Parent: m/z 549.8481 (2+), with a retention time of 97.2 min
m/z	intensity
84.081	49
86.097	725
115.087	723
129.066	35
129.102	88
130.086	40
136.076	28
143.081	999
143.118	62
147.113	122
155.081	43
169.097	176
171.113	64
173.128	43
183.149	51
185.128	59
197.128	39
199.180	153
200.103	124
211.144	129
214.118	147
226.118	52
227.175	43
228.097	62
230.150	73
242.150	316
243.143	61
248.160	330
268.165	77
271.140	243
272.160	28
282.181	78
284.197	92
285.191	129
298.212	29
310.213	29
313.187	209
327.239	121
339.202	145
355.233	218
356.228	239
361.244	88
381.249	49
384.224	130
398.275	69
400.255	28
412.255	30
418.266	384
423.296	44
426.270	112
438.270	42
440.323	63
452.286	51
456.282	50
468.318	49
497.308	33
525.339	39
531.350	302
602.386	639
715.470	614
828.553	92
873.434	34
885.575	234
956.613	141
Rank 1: AAAGLLALGLTK - near certain, 99%
Modified residues: none | Elemental formula: C50H91N13O14 | Explained intensity: 81% | Cleavages seen: 10 of 11 | Organism: Dicentrarchus labrax | Precursor neutral mass: 1097.682 Da
What each peak is:
143.081	b2
86.097	imm L/I
115.087	a2
602.386	y6
715.470	y7
418.266	y4
248.160	y2
242.150	int. AGL
531.350	y5
271.140	b4
356.228	a5
885.575	y9
355.233	int. AGLL
313.187	int. AAGL
199.180	int. LL-CO
214.118	b3
956.613	y10
384.224	b5
200.103	int. AAG
147.113	y1
828.553	y8
284.197	int. GLL
129.102	y1-H2O
361.244	y3
230.150	y2-H2O
171.113	int. GL
143.118	int. GL-CO
243.143	a4
185.128	int. LA
84.081	imm K-NH3
227.175	int. LL
130.086	y1-NH3
129.066	int. AG
497.308	b6
298.212	int. LLA
400.255	y4-H2O
272.160	int. GLT

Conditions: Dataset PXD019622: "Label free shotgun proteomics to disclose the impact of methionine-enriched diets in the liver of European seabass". The biological material was derived from Dicentrarchus labrax. The sample: material: liver; time: 85 days of feeding. Cleaved with trypsin. The spectra were recorded on Q Exactive.